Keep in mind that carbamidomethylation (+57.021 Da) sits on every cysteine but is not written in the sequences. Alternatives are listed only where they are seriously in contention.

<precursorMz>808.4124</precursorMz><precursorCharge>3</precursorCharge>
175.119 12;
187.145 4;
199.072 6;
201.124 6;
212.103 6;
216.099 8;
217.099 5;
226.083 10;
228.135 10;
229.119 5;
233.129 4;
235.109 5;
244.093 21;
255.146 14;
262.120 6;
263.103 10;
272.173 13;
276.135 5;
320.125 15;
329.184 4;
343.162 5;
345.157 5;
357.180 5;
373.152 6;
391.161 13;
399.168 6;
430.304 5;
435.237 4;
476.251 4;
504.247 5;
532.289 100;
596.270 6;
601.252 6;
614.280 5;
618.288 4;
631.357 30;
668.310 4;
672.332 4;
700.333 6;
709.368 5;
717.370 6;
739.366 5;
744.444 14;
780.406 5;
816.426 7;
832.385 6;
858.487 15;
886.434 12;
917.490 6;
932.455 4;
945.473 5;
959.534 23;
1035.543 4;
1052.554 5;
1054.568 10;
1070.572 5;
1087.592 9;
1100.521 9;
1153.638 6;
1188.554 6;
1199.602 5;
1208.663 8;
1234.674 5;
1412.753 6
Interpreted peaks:
ion	m/z
y1	175.119
y2	272.173
y3	435.237
y4	532.289
y5	631.357
y6	744.444
y7	858.487
y8	959.534
y9	1087.592
b2	263.103
b3	320.125
b4	391.161
b5	504.247
b6	618.288
b8	832.385
b9	945.473
b11	1188.554
y2-NH3	255.146
y9-NH3	1070.572
b4-H2O	373.152
b7-NH3	700.333
a2	235.109
a5	476.251
internal DL-CO	201.124
internal TN	216.099
internal NE-H2O	226.083
internal LN	228.135
internal DL	229.119
internal NE	244.093
internal FQ	276.135
internal TNL	329.184
internal DLN	343.162
internal LNE	357.180
Candidate: FDGALNVDLNEFQTNLVPYPR selected as M+1 (prob. 0.90)
Formula: C110H164N28O34
Calculated mass: 2421.1965 Da
Backbone bonds with an ion: 17 of 20
Order not shown by the fragments: F1-D2, V7-D8, N10-E11

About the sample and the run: Protease used: trypsin. Frag. method: HCD.